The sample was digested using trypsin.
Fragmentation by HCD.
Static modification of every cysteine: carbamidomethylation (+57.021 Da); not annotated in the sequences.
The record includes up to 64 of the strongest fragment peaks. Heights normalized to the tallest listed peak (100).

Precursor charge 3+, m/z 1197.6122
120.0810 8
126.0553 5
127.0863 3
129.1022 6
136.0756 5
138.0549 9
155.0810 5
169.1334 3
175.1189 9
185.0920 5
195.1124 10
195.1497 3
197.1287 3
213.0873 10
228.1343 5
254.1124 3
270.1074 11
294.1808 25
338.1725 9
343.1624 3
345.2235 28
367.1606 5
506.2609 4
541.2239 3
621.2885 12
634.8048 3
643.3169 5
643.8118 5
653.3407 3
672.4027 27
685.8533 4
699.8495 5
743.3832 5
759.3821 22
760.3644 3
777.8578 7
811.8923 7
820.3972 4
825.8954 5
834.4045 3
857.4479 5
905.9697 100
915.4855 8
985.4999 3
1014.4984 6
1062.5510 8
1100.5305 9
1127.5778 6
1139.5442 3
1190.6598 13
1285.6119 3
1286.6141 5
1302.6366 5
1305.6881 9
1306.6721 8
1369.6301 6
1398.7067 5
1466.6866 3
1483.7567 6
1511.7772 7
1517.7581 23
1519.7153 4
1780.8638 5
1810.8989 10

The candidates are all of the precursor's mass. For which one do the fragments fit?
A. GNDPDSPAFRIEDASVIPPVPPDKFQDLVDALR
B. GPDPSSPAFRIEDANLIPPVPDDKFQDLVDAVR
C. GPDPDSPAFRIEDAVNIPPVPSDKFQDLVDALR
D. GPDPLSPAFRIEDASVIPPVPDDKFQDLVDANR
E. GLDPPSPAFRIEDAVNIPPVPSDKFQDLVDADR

B.

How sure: high, 99%
Ion assignments: immonium F at 120.0810 | a_2 at 127.0863 | b_2 at 155.0810 | internal PV-CO at 169.1334 | y_1 at 175.1189 | internal PS at 185.0920 | internal PP at 195.1124 | internal PV at 197.1287 | internal PD at 213.0873 | internal NL at 228.1343 | b_3 at 270.1074 | internal PPV at 294.1808 | internal SSPA at 343.1624 | y_3 at 345.2235 | b_4 at 367.1606 | internal PPVPD at 506.2609 | b_6 at 541.2239 | internal PPVPDD at 621.2885 | y_11 2+ at 653.3407 | y_6 at 672.4027 | y_13 2+ at 759.3821 | b_15 2+ at 777.8578 | b_16-NH3 2+ at 825.8954 | b_16 2+ at 834.4045 | y_15 2+ at 857.4479 | y_16 2+ at 905.9697 | y_8 at 915.4855 | y_9 at 1062.5510 | y_10 at 1190.6598 | y_11 at 1305.6881 | b_13 at 1369.6301 | y_13 at 1517.7581 | b_17 at 1780.8638